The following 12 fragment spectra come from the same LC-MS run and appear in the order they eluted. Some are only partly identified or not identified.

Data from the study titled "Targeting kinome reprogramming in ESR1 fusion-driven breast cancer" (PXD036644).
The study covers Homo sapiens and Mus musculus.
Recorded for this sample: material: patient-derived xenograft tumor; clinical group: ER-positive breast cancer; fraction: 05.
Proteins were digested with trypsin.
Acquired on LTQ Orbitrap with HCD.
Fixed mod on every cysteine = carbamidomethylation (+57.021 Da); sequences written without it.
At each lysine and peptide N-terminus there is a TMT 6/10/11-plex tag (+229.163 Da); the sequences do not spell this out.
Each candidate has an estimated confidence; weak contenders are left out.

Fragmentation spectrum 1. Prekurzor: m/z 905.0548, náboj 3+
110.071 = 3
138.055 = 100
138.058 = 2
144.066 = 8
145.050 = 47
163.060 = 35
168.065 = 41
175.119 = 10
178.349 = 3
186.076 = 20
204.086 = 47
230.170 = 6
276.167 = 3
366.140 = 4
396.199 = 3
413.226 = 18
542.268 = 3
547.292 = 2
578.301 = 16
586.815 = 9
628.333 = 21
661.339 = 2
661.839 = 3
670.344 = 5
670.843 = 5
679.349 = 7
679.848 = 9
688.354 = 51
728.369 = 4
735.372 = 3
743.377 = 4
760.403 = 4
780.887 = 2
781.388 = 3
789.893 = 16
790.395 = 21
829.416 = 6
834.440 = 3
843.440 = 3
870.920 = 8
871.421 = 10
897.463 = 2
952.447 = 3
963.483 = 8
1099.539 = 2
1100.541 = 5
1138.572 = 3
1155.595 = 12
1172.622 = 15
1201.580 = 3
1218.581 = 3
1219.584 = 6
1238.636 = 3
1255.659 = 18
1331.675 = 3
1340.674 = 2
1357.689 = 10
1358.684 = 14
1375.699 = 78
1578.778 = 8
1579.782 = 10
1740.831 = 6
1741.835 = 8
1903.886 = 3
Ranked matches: {"N(HexNAc2Hex7)TSVEHTR": 0.90}
Identified fragments: HexNAc fragment at 138.06, Y1 at 1375.70, Y1(2+) at 688.35, HexNAc at 204.09, HexNAc-2H2O at 168.07, Y2(2+) 13C at 790.40, HexNAc-H2O at 186.08, y_3 at 413.23, Y2(2+) at 789.89, Y0 at 1172.62, Y3(2+) 13C at 871.42, y_1 at 175.12, Y2 13C at 1579.78, Y0(2+) at 586.82, Y3(2+) at 870.92, Y3 13C at 1741.84, Y2 at 1578.78, HexNAc fragment at 144.07, whole tag at 230.17, y_7 at 829.42, Y3 at 1740.83, y_6 at 728.37, HexHexNAc at 366.14, b_5 at 760.40, b_5-17 at 743.38, y_2 at 276.17, immonium H at 110.07, y_4 at 542.27, y_3-17 at 396.20, b_6 at 897.46

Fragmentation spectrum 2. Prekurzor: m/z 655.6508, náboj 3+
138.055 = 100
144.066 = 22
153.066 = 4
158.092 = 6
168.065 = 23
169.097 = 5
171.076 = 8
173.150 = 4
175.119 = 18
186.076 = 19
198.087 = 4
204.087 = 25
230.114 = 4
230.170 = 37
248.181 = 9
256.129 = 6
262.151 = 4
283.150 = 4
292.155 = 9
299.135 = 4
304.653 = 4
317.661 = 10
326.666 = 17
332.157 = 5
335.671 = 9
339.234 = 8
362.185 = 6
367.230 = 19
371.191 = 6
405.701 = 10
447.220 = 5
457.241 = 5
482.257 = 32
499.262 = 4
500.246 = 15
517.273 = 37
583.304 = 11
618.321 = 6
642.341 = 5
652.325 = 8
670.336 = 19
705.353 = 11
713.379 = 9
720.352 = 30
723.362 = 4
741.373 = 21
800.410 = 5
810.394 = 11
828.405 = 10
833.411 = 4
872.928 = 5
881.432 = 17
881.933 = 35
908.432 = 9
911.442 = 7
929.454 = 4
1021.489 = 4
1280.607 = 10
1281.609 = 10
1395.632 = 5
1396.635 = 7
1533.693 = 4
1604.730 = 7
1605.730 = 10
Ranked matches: {"HDTSASTQSTPASSR with O-linked sugar of composition HexNAc1 (+203.079 Da); the site is not settled": 0.90}
Identified fragments: HexNAc fragment at 138.06, y_5 at 517.27, whole tag at 230.17, b_2 at 482.26, HexNAc at 204.09, HexNAc-2H2O at 168.07, HexNAc fragment at 144.07, b_5 at 741.37, b_4 at 670.34, HexNAc-H2O at 186.08, b_1 at 367.23, y_1 at 175.12, b_4-18(2+) at 326.67, Y0(2+) at 881.43, y_5-17 at 500.25, b_3 at 583.30, y_7 at 705.35, b_6-18 at 810.39, y_13 13C at 1281.61, b_6 at 828.41, y_13 at 1280.61, b_6-18(2+) at 405.70, b_4(2+) at 335.67, a_5 at 713.38, b_3(2+) at 292.16, b_4-18 at 652.33, a_1 at 339.23, y_14 13C at 1396.64, b_7-18 at 911.44, y_6 at 618.32, b_5-18(2+) at 362.19, y_1-17 at 158.09, int. PAS at 256.13, b_5(2+) at 371.19, y_3-17 at 332.16, y_14 at 1395.63, int. PA at 169.10, a_6 at 800.41, a_4 at 642.34, b_3-18(2+) at 283.15, b_5-18 at 723.36, y_8 at 833.41, y_5-18 at 499.26, y_10 at 1021.49, int. TQ at 230.11, y_2 at 262.15, b_7 at 929.45

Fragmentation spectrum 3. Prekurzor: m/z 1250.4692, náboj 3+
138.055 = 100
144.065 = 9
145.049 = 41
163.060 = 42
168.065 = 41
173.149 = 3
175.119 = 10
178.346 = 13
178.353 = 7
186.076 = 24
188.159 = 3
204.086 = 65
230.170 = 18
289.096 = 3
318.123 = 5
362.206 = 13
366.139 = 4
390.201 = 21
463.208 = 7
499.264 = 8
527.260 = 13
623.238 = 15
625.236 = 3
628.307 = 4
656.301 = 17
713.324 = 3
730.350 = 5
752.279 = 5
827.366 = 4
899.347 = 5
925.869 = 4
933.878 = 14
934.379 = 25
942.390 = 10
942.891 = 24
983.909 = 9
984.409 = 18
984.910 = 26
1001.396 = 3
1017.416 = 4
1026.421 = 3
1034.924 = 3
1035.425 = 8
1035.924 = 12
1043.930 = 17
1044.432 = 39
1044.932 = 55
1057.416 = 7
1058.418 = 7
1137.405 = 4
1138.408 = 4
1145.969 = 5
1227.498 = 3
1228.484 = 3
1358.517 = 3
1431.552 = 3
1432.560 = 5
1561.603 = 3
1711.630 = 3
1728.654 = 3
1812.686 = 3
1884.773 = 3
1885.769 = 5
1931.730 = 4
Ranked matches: {"CHEGN(HexNAc2Hex9)GTFECGACR with an M+1 precursor": 0.90}
Identified fragments: HexNAc fragment at 138.06, HexNAc at 204.09, Y1(2+) 13C2 at 1044.93, HexNAc-2H2O at 168.07, Y1(2+) 13C at 1044.43, Y0(2+) 13C at 942.89, HexNAc-H2O at 186.08, b_1 at 390.20, whole tag at 230.17, Y1(2+) at 1043.93, b_3 at 656.30, y_5 at 623.24, a_1 at 362.21, b_2 at 527.26, y_1 at 175.12, Y0(2+) at 942.39, HexNAc fragment at 144.07, a_2 at 499.26, y_9 13C at 1058.42, y_4 at 463.21, y_9 at 1057.42, y_7 at 899.35, y_6 at 752.28, y_2-17 at 318.12, a_3 at 628.31, b_5 at 827.37, HexHexNAc at 366.14, b_4 at 713.32, int. CGA at 289.10, y_11 at 1228.48

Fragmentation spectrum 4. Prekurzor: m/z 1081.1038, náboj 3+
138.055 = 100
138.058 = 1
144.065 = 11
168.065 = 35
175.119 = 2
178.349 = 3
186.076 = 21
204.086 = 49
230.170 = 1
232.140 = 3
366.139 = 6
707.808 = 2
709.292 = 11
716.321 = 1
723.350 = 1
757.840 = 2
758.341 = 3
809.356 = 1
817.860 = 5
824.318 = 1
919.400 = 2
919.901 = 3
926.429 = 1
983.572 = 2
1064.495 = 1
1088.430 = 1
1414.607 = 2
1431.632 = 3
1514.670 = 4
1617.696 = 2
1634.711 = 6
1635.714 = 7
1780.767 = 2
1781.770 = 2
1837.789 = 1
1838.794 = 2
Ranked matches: {"N(HexNAc5Hex4Fuc1)YTDCTSEGR": 0.90}
Identified fragments: HexNAc fragment at 138.06, HexNAc at 204.09, HexNAc-2H2O at 168.07, HexNAc-H2O at 186.08, HexNAc fragment at 144.07, y_6 at 709.29, Y1 13C at 1635.71, Y1 at 1634.71, HexHexNAc at 366.14, Y1(2+) at 817.86, Y2(2+) 13C at 919.90, y_2 at 232.14, Y0 at 1431.63, Y2(2+) at 919.40, Y1+Fuc 13C at 1781.77, Y2 13C at 1838.79, Y1+Fuc at 1780.77, y_1 at 175.12, whole tag at 230.17, Y2 at 1837.79, y_9 at 1088.43, b_4 at 723.35, y_7 at 824.32, Y0(2+) at 716.32

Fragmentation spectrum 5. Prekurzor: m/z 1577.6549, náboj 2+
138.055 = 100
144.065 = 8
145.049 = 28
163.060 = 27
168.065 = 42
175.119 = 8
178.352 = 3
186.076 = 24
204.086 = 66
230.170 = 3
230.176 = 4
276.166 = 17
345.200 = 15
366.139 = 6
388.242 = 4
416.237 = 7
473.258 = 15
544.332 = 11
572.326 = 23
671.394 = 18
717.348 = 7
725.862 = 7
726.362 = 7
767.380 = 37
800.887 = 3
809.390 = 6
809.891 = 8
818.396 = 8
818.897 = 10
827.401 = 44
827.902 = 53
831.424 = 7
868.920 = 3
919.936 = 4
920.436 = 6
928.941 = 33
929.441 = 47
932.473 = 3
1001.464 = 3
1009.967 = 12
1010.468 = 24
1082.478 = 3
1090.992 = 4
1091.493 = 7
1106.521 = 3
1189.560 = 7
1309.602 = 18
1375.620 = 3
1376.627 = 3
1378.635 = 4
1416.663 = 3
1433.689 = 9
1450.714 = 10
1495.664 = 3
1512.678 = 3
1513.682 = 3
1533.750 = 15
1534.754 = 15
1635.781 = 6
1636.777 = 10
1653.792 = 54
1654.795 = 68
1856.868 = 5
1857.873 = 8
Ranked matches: {"DAGVVCTN(HexNAc2Hex8)ETR with an M+1 precursor": 0.90}
Identified fragments: HexNAc fragment at 138.06, Y1 13C at 1654.80, HexNAc at 204.09, Y1 at 1653.79, Y1(2+) 13C at 827.90, Y2(2+) 13C at 929.44, Y1(2+) at 827.40, HexNAc-2H2O at 168.07, Y2(2+) at 928.94, HexNAc-H2O at 186.08, Y3(2+) 13C at 1010.47, b_4 at 572.33, b_5 at 671.39, y_2 at 276.17, b_3 at 473.26, b_1 at 345.20, Y3(2+) at 1009.97, a_4 at 544.33, Y0 at 1450.71, y_1 at 175.12, Y2 13C at 1857.87, HexNAc fragment at 144.07, b_2 at 416.24, Y4(2+) 13C at 1091.49, Y0(2+) 13C at 726.36, b_6 at 831.42, Y0(2+) at 725.86, HexHexNAc at 366.14, Y2 at 1856.87, Y4(2+) at 1090.99, a_2 at 388.24, whole tag at 230.17, y_10 at 1106.52, b_7 at 932.47

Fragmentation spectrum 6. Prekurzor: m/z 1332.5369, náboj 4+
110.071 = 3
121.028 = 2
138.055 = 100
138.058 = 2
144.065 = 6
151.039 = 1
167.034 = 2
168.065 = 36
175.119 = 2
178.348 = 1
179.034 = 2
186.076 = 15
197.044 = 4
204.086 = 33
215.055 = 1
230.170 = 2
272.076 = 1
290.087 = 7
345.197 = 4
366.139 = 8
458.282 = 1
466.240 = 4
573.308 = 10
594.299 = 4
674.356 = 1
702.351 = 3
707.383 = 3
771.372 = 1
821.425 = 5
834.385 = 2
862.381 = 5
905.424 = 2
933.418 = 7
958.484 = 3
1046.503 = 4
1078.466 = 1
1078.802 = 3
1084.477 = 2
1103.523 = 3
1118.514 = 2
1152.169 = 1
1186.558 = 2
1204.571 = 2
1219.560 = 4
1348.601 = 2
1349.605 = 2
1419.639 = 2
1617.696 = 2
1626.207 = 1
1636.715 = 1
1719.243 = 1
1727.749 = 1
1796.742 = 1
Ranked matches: none found

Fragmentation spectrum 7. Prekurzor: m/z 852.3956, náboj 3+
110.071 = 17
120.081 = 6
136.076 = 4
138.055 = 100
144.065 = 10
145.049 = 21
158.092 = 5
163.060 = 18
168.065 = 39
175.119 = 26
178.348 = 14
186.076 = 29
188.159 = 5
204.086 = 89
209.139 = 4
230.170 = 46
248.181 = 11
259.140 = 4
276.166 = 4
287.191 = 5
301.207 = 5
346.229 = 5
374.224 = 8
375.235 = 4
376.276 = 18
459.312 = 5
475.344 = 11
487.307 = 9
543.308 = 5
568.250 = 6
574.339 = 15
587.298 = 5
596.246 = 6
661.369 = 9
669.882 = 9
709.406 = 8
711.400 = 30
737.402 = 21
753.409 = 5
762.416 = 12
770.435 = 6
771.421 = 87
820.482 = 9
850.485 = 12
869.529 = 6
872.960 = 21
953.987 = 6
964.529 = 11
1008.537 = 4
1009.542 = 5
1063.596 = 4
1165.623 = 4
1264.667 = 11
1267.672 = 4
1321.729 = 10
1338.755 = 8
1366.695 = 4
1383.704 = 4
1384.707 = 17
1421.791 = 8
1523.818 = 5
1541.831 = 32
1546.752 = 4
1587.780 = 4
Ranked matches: {"GSLSYLN(HexNAc2Hex5)VTR": 0.90}
Identified fragments: HexNAc fragment at 138.06, HexNAc at 204.09, Y1(2+) at 771.42, whole tag at 230.17, HexNAc-2H2O at 168.07, Y1 at 1541.83, HexNAc-H2O at 186.08, y_1 at 175.12, b_5 at 737.40, Y2(2+) at 872.96, b_4 at 574.34, b_6 at 850.49, b_7 at 964.53, HexNAc fragment at 144.07, Y0(2+) at 669.88, b_3 at 487.31, b_2 at 374.22, a_5 at 709.41, Y0 at 1338.76, Y3(2+) at 953.99, b_1 at 287.19, a_2 at 346.23, y_1-17 at 158.09, a_3 at 459.31, b_8 at 1063.60, y_2 at 276.17, y_3 at 375.24, y_2-17 at 259.14, immonium Y at 136.08

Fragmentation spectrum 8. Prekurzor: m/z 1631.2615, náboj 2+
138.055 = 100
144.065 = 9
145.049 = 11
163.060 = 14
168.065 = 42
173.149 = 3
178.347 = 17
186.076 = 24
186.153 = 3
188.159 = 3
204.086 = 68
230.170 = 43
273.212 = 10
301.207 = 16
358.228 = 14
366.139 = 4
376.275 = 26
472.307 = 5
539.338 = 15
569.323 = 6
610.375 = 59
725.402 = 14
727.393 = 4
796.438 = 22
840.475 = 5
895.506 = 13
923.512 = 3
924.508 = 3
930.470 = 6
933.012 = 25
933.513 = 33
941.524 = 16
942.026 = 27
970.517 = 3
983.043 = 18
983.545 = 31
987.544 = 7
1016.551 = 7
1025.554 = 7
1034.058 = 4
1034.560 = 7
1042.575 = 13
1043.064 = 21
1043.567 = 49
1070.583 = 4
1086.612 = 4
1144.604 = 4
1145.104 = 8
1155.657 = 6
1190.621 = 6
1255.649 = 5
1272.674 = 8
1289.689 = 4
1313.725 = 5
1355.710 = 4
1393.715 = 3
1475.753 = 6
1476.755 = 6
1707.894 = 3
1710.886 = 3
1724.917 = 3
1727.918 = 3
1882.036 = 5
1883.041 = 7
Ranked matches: {"AGPN(HexNAc2Hex6)GTLFVADAYK with an M+1 precursor": 0.90}
Identified fragments: HexNAc fragment at 138.06, HexNAc at 204.09, y_3 at 610.38, Y1(2+) 13C at 1043.57, whole tag at 230.17, HexNAc-2H2O at 168.07, Y0(2+) 13C at 942.03, y_1 at 376.28, HexNAc-H2O at 186.08, y_5 at 796.44, Y1(2+) at 1043.06, b_1 at 301.21, Y0(2+) at 941.52, y_2 at 539.34, b_2 at 358.23, y_4 at 725.40, y_6 at 895.51, y_7 at 1042.58, a_1 at 273.21, HexNAc fragment at 144.07, b_11 at 1272.67, Y2(2+) 13C at 1145.10, y_7-17 at 1025.55, Y0 13C at 1883.04, b_8 at 987.54, b_4 at 569.32, y_8 at 1155.66, y_10 at 1313.73, Y0 at 1882.04, b_11-17 at 1255.65, b_7 at 840.48, HexHexNAc at 366.14, b_9 at 1086.61, b_6 at 727.39, Y2(2+) at 1144.60, b_8-17 at 970.52

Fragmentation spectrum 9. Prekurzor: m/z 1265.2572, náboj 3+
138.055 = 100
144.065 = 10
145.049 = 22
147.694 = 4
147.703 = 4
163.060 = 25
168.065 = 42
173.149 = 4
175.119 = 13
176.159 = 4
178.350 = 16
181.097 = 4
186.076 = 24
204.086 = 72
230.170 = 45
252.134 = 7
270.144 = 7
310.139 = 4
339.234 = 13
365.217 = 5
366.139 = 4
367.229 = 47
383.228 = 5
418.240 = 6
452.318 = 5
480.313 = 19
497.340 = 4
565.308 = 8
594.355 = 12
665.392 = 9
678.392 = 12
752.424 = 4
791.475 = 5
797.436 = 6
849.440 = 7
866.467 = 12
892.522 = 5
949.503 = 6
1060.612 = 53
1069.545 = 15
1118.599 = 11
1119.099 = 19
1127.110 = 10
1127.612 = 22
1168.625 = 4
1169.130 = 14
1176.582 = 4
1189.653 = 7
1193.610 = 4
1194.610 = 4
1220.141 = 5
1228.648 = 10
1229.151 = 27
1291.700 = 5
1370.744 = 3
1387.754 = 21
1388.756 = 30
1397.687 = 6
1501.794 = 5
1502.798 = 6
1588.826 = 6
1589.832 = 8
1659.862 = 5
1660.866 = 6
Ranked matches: {"HLN(HexNAc2Hex7)ASNPTEPATIIFTAAR": 0.90}
Identified fragments: HexNAc fragment at 138.06, HexNAc at 204.09, y_10 at 1060.61, b_1 at 367.23, whole tag at 230.17, HexNAc-2H2O at 168.07, y_13 13C at 1388.76, Y1(2+) 13C at 1229.15, HexNAc-H2O at 186.08, Y0(2+) 13C at 1127.61, y_13 at 1387.75, b_2 at 480.31, y_1 at 175.12, a_1 at 339.23, b_6 at 866.47, b_3 at 594.36, y_6 at 678.39, Y1(2+) at 1228.65, Y0(2+) at 1127.11, HexNAc fragment at 144.07, b_4 at 665.39, y_5 at 565.31, y_15 13C at 1589.83, b_6-17 at 849.44, y_11 at 1189.65, int. PAT-18 at 252.13, int. PAT at 270.14, y_16 13C at 1660.87, y_4 at 418.24, y_14 13C at 1502.80, y_15 at 1588.83, y_14 at 1501.79, y_8 at 892.52, y_7 at 791.48, y_16 at 1659.86, a_2 at 452.32, int. PATI at 383.23, b_5 at 752.42, HexHexNAc at 366.14, b_9 13C at 1194.61, b_9-17 at 1176.58, b_9 at 1193.61

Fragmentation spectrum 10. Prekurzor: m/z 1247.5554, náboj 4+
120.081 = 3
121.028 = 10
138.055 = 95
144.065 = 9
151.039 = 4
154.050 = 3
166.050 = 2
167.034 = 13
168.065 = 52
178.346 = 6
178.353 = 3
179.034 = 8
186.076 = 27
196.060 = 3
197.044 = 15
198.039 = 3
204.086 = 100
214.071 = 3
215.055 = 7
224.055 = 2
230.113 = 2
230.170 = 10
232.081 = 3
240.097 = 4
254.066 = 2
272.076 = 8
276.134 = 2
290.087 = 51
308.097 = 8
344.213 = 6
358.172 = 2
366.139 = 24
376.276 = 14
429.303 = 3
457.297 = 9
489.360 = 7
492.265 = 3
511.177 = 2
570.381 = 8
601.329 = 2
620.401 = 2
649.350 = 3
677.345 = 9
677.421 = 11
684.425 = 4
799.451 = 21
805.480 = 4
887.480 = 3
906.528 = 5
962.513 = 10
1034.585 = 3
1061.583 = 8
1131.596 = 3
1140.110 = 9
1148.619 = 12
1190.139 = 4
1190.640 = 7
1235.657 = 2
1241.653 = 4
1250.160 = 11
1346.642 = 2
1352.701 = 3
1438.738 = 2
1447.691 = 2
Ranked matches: unknown

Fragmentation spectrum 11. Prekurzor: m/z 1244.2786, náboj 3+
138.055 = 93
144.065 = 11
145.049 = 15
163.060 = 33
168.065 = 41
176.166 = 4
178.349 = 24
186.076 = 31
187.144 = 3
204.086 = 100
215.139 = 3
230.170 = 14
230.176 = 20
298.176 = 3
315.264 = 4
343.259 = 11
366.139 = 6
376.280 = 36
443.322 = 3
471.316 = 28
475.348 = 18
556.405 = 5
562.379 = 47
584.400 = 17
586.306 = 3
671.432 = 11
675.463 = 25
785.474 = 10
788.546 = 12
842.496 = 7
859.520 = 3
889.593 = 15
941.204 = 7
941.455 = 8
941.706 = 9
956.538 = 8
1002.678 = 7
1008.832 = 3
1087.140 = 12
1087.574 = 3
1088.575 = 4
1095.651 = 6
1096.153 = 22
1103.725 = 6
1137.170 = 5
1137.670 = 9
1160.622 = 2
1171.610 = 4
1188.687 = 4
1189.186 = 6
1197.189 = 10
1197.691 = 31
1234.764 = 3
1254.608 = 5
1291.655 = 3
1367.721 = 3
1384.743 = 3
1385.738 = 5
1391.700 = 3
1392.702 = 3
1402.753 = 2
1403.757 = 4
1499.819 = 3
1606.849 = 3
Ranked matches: {"LQLSNGN(HexNAc2Hex7)MTLTLLSVK": 0.90}
Identified fragments: HexNAc at 204.09, HexNAc fragment at 138.06, y_3 at 562.38, HexNAc-2H2O at 168.07, y_1 at 376.28, HexNAc-H2O at 186.08, b_2 at 471.32, y_4 at 675.46, y_2 at 475.35, b_3 at 584.40, y_6 at 889.59, whole tag at 230.17, y_5 at 788.55, b_1 at 343.26, b_4 at 671.43, HexNAc fragment at 144.07, b_5 at 785.47, Y1(2+) at 1197.19, b_7 at 956.54, b_6 at 842.50, y_7 at 1002.68, y_8 at 1103.73, Y0(2+) at 1095.65, HexHexNAc at 366.14, a_3 at 556.41, b_11-17 at 1385.74, b_9-17 at 1171.61, a_1 at 315.26, b_11 13C at 1403.76, b_8 13C at 1088.58, b_11-18 at 1384.74, int. TL at 215.14, b_8 at 1087.57, a_2 at 443.32, y_9 at 1234.76, int. TL-28 at 187.14, b_11 at 1402.75

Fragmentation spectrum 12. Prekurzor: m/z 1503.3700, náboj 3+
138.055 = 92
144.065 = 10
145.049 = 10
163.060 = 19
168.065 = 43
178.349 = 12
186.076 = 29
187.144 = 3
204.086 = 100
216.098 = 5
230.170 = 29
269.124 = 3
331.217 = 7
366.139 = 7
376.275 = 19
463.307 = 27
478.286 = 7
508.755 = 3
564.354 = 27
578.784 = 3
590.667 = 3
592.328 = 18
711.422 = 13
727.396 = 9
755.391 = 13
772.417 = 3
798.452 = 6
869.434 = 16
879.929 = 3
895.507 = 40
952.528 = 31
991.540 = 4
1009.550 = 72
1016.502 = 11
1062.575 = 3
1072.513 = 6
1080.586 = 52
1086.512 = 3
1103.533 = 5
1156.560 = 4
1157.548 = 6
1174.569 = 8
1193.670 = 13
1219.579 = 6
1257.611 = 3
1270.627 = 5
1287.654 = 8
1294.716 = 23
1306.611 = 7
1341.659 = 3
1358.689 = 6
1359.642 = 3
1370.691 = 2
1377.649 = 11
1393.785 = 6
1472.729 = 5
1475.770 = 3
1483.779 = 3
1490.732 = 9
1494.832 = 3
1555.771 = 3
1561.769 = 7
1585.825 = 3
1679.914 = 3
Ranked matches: unidentified